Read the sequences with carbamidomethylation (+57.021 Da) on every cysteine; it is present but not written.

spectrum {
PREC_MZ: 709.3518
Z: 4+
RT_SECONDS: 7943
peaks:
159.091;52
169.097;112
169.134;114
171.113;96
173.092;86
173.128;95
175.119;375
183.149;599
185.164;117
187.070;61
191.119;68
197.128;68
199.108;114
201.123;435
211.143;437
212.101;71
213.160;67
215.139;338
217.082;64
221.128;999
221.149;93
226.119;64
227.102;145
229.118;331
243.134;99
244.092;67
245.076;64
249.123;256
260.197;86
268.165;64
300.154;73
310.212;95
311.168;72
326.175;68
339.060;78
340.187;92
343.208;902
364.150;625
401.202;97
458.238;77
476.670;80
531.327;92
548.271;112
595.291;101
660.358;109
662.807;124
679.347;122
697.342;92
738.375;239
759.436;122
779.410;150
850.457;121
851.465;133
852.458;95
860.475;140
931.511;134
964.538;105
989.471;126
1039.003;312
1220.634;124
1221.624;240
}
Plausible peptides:
- TFDLAPLVEEYAQHGEALAALHDPAR (prob. 90%)
Modified residues: none
Monoisotopic mass: 2833.4035 Da
Precursor error: -9.0 ppm
Bond coverage: 13 of 25
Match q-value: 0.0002
Protein match: Methyltransferase domain-containing protein (SPO2208, Q5LRC1)
Protein positions: 55-80
Organism: Ruegeria pomeroyi
Precursor neutral mass: 2833.378 Da
Marked peaks:
y1 +R: 175.12
y3 +PA: 343.21
y4 +D: 458.24
y5 +H: 595.29
y7 +AL: 779.41
y8 +A: 850.46
y12: 1220.63
y13 2+ +H: 679.35
y18 2+: 989.47
y19 2+ +V: 1039.00
b2 +TF: 249.12
b3 +D: 364.15
b5 +LA: 548.27
a2: 221.13
internal AP: 169.10
internal PL-CO: 183.15
internal LV-CO: 185.16
internal GE: 187.07
internal DL-CO: 201.12
internal PL: 211.14
internal LV: 213.16
internal DL: 229.12
internal DLA: 300.15
internal PLV: 310.21

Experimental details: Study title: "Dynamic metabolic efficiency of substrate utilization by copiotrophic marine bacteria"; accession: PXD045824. The study covers Alteromonas macleodii and Ruegeria pomeroyi DSS-3. Conditions of this sample: strain: DSS-3; material: cells; medium: acetate. The protease here was trypsin. The peptides were measured on Orbitrap Fusion.